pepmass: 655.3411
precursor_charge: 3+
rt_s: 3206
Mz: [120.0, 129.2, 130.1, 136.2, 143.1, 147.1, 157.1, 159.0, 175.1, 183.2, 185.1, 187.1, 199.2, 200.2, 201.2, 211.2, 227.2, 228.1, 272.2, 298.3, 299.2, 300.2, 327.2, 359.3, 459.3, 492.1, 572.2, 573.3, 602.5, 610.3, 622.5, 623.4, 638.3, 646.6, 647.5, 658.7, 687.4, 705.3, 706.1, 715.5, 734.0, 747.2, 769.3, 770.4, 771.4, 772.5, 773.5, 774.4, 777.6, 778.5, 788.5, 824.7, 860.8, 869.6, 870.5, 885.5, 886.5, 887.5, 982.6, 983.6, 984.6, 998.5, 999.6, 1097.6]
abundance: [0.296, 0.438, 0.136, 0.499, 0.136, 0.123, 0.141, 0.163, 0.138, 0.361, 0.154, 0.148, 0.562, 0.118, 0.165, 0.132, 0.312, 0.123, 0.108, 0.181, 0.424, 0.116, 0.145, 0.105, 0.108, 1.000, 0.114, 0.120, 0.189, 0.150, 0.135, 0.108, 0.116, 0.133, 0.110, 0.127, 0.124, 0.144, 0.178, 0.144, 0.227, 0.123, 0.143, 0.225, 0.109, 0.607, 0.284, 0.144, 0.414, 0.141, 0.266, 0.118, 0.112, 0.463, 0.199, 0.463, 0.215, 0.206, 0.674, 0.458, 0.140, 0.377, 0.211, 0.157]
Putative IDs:
1) IIALSGPNTVIDFC(+57.02)C(+57.02)RK - 0.99
Formula: C85H142N24O25S2
Precursor mass error: -0.2 ppm
Share of listed intensity explained: 33%
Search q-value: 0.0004
Precursor neutral mass: 1963.001 Da
Order not fixed by the main ion series: P7-T9, F13-R16
Peak annotations: y1 at 147.1; y5 at 770.4; y6 at 885.5; y7 at 998.5; y8 at 1097.6; y11++ at 705.3; y12++ at 734.0; y13++ at 777.6; y15++ at 869.6; b2 at 227.2; b3 at 298.3; y1-H2O at 129.2; a2 at 199.2; F immonium at 120.0; y5 M+1 at 771.4; y6 M+1 at 886.5; y7 M+1 at 999.6

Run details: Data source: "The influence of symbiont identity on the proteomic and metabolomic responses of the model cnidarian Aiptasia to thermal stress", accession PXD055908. Origin (species): Exaiptasia diaphana. Sample details: material: host tissue fraction (symbionts removed). Digestion enzyme: trypsin. Spectra were acquired by HCD fragmentation; the instrument was Orbitrap Fusion Lumos. Low-resolution MS/MS; allow 0.5 m/z on fragment masses.